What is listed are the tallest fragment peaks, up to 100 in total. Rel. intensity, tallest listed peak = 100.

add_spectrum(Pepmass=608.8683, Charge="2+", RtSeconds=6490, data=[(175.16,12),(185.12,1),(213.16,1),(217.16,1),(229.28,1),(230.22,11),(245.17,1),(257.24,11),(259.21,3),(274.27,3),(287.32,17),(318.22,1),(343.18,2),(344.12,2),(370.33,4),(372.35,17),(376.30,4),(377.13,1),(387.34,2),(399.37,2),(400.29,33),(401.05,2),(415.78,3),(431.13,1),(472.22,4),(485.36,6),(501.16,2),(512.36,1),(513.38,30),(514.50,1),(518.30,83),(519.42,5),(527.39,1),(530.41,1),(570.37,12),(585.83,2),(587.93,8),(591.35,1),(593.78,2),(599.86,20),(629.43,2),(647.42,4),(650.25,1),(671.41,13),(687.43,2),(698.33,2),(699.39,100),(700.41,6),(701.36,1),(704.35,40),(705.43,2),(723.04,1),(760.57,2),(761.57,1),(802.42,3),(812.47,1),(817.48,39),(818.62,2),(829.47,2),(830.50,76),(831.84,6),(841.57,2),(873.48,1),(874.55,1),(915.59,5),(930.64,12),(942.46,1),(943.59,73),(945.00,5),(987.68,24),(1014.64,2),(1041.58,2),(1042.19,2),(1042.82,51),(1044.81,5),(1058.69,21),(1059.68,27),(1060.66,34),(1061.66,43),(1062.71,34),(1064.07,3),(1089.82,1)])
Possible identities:
1. (tmt)-GLIGEMIVR, 0.99
Molecular formula: C51[13C]4H98N13[15N]O14S; Calculated mass: 1215.7212 Da; Error: +0.7 ppm; Backbone bonds with an ion: 8 of 8; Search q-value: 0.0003; From protein: Nucleoside diphosphate kinase (PAPYR_7437, A0ABQ8UFF2); Species: Paratrimastix pyriformis; Neutral mass: 1215.722 Da; Order taken from the database: none
Peak annotations: {"y1": 175.16, "y2-17": 257.24, "a1": 259.21, "y2": 274.27, "b1": 287.32, "y3-17": 370.33, "a2": 372.35, "y3": 387.34, "b2": 400.29, "a3": 485.36, "b3": 513.38, "b3 iso1": 514.50, "y4": 518.30, "y4 iso1": 519.42, "b4": 570.37, "p-18^2": 599.86, "y5": 647.42, "a5": 671.41, "b5": 699.39, "b5 iso1": 700.41, "y6": 704.35, "y6 iso1": 705.43, "a6": 802.42, "y7": 817.48, "y7 iso1": 818.62, "b6": 830.50, "a7": 915.59, "y8": 930.64, "b7": 943.59, "b8": 1042.82}

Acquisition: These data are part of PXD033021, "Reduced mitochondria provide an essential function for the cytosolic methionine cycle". This sample is of Paratrimastix pyriformis origin. The enzyme used for digestion was trypsin. The mass spectrometer used was Orbitrap Fusion, with CID as the fragmentation method. Expect fragment mass errors of up to 0.5 m/z.